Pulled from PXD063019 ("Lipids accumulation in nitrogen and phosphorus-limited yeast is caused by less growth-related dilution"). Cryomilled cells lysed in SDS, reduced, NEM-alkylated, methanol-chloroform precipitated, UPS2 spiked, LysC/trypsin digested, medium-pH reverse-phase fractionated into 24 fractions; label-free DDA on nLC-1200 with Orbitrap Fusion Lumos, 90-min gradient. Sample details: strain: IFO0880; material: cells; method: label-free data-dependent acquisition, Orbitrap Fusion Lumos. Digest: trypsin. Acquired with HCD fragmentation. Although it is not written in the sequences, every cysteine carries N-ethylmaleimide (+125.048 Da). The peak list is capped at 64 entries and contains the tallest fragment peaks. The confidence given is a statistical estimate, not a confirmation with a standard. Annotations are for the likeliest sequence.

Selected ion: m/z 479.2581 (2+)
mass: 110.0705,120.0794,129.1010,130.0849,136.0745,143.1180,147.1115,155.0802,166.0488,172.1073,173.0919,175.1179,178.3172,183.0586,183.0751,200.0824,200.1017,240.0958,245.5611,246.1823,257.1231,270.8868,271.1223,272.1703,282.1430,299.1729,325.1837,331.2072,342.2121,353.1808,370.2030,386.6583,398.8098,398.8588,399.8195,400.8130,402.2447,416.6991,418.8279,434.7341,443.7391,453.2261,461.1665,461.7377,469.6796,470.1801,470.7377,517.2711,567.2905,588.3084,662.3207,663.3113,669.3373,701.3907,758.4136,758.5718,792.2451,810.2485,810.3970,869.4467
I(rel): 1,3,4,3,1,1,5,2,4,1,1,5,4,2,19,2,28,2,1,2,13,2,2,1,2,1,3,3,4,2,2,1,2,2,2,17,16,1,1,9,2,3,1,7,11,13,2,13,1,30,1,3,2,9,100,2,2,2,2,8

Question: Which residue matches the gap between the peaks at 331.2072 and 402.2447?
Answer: Taking the difference yields 71.0375, in agreement with alanine (A), residue mass 71.0371.

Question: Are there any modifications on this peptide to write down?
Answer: No, there is none to report.

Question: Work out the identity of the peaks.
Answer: y1 at 175.1179 | y3 at 331.2072 | y4 at 402.2447 | y5 at 517.2711 | y6 at 588.3084 | y7 at 701.3907 | y8 at 758.4136 | y9(2+) at 443.7391 | b2 at 200.1017 | b3 at 257.1231 | b4 at 370.2030 | y9-17 at 869.4467 | y9-18(2+) at 434.7341 | b2-17 at 183.0751 | b3-17 at 240.0958 | b4-17 at 353.1808 | a2 at 172.1073 | a4 at 342.2121

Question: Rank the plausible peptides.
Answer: AQGLADAGVR
Probability correct: 99%

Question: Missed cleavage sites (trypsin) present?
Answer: No missed cleavages.